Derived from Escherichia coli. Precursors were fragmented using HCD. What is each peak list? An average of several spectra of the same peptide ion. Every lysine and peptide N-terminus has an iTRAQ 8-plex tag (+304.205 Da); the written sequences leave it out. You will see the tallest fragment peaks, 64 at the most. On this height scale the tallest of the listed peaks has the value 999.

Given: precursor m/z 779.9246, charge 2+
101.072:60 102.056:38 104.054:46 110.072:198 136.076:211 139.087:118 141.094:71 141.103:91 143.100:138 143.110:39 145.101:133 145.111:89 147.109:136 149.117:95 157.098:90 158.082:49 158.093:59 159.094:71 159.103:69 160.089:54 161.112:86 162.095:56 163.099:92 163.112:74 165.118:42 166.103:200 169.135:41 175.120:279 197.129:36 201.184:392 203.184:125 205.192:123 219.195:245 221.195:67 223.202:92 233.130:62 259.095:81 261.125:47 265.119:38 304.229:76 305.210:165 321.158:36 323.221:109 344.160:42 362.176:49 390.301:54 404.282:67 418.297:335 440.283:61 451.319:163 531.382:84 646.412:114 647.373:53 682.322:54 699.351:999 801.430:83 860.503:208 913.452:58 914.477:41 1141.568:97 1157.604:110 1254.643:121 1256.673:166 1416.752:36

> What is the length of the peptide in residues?
It contains 10 residues.

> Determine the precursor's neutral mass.
Taking the proton mass 1.00728 off the m/z and then multiplying by 2 gives 1557.835 Da.

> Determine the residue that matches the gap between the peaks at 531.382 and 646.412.
The interval measures 115.030 and matches aspartate (D), residue mass 115.027.

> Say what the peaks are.
136.08	imm. Y
158.09	y1-NH3
175.12	y1
305.21	intact tag
321.16	y2-NH3
344.16	int(PYT-H2O)
362.18	int(PYT)
390.30	a1
418.30	b1
531.38	b2
646.41	b3
682.32	y5-NH3
699.35	y5
860.50	b5
913.45	y7
1141.57	y9

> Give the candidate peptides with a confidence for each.
- LLDVDPYTYR (confidence 99%)

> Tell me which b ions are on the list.
b1, b2, b3 and b5.

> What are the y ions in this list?
y1, y5, y7 and y9.

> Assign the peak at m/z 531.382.
Peak m/z 531.382 -> b2: the first 2 residues (LL), charge 1+.